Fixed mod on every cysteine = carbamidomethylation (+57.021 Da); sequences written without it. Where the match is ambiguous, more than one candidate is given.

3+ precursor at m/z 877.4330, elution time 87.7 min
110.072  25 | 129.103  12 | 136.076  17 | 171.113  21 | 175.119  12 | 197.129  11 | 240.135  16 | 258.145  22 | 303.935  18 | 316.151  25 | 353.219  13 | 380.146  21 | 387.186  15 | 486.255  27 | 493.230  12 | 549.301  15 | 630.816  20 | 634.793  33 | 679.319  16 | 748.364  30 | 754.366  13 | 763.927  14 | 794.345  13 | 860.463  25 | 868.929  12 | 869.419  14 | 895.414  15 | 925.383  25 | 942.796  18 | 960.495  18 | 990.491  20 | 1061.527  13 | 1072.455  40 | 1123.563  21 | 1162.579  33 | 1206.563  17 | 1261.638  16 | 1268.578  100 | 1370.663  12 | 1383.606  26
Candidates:
* CDRNLVWNAGALHYSDEVEIIR 0.60
Neutral mass: 2629.277 Da
What each peak is:
* 110.072 = H immonium
* 136.076 = Y immonium
* 175.119 = y1
* 630.816 = y10^2
* 754.366 = b13^2
* 960.495 = y8
* 1123.563 = y9
* 1370.663 = b12
Likely interfering peptide: SEYLVTALEPESPYR [z=2] - b3 380.146, b4 493.230, y6 748.364, y8 990.491, y9 1061.527, y10 1162.579, y11 1261.638

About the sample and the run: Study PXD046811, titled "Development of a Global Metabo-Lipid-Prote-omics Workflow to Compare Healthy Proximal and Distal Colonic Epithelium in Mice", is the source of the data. This sample is of Mus musculus origin. The sample: genotype: wild type; health: healthy. The protease used was trypsin. MS2 spectra: HCD, acquired on Q Exactive HF-X.